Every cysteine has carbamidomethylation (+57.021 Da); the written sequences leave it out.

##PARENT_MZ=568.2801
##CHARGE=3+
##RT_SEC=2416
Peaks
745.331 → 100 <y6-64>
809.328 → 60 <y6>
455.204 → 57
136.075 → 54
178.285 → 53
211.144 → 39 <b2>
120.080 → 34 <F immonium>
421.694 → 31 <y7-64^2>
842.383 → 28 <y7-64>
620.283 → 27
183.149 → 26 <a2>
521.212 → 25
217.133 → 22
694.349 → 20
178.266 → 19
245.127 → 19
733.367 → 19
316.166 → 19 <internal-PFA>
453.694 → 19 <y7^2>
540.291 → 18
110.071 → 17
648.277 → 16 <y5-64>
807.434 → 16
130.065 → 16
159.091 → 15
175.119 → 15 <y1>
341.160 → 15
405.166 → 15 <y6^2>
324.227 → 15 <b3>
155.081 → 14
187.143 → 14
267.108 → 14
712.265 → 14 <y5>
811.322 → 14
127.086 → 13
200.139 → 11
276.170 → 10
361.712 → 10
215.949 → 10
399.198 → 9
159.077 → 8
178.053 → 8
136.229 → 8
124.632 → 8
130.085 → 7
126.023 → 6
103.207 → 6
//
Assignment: PLLPFATGPPTECM(ox)R
Confidence: 0.85
PTMs: oxidation on M14 | Chemical formula: C75H119N19O22S2 | Error: -2.0 ppm | Intensity explained: 42% | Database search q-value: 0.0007 | From protein: Peroxidasin homolog (PXDN, Q92626) | Precursor neutral mass: 1701.818 Da | Order taken from the database: P1-L2, P4-G8, T11-M14

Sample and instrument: The sample comes from Homo sapiens. Experimental condition: material: conditioned medium; strain: follower subpopulation. Cleaved with trypsin. Data were collected with HCD fragmentation on Thermo Orbitrap Fusion Lumos Tribrid.